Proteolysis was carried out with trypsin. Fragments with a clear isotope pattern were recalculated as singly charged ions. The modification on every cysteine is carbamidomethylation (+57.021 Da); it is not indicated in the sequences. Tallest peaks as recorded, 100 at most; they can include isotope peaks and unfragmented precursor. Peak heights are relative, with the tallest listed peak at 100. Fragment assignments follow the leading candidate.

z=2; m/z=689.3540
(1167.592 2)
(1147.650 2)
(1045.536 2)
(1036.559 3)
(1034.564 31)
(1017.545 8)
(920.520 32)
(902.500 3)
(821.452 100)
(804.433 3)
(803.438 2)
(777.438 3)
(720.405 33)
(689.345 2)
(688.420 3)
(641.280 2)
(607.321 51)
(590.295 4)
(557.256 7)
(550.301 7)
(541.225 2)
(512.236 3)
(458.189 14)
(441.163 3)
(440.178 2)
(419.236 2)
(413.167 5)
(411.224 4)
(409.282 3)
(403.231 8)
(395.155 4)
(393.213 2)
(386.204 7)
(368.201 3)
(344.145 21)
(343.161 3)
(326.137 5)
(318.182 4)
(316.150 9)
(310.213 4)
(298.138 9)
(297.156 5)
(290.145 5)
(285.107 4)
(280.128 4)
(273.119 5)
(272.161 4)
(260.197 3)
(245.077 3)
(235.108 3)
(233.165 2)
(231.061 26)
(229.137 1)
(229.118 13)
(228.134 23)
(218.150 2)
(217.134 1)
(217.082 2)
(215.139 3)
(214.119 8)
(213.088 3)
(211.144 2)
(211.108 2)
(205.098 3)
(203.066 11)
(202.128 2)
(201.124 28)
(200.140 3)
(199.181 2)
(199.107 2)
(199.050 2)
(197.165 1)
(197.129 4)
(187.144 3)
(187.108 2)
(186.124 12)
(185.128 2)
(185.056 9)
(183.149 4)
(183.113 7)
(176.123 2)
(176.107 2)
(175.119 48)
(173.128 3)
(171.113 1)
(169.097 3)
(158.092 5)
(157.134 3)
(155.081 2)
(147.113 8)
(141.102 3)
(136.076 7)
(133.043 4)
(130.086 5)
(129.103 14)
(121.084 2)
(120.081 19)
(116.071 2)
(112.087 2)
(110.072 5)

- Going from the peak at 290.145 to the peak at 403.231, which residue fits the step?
  Subtraction gives 113.086, which matches the residue mass of leucine or isoleucine (L/I) (113.084).

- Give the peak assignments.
  175.119	y1
290.145	y2
403.231	y3
550.301	y4
607.321	y5
720.405	y6
821.452	y7
920.520	y8
1034.564	y9
1147.650	y10
231.061	b2
344.145	b3
458.189	b4
557.256	b5
158.092	y1-NH3
273.119	y2-NH3
386.204	y3-NH3
590.295	y5-NH3
803.438	y7-H2O
804.433	y7-NH3
1017.545	y9-NH3
326.137	b3-H2O
440.178	b4-H2O
441.163	b4-NH3
641.280	b6-NH3
203.066	a2
316.150	a3
171.113	internal LG
173.128	internal VT-CO
183.113	internal VT-H2O
186.124	internal NV-CO
187.144	internal TL-CO
197.129	internal TL-H2O
200.140	internal LN-CO
201.124	internal VT
205.098	internal GF
214.119	internal NV
215.139	internal TL
228.134	internal LN
229.118	internal DL
272.161	internal TLG
318.182	internal LGF
343.161	internal DLN
112.087	imm(R-NH3)
120.081	imm(F)
121.084	imm(F) 13C
176.123	y1 13C
202.128	internal VT 13C
229.137	internal LN 13C

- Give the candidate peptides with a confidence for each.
  DDLNVTLGFLDR
Estimated confidence: near certain, 99%

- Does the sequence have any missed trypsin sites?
  No, none.

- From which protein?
  Glutathione S-transferase 1-like (LOC118265803, A0A5Q0TYT2, Spodoptera frugiperda), residues 131 to 142.

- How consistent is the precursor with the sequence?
  Error in ppm: -0.1 (calculated m/z 689.3541).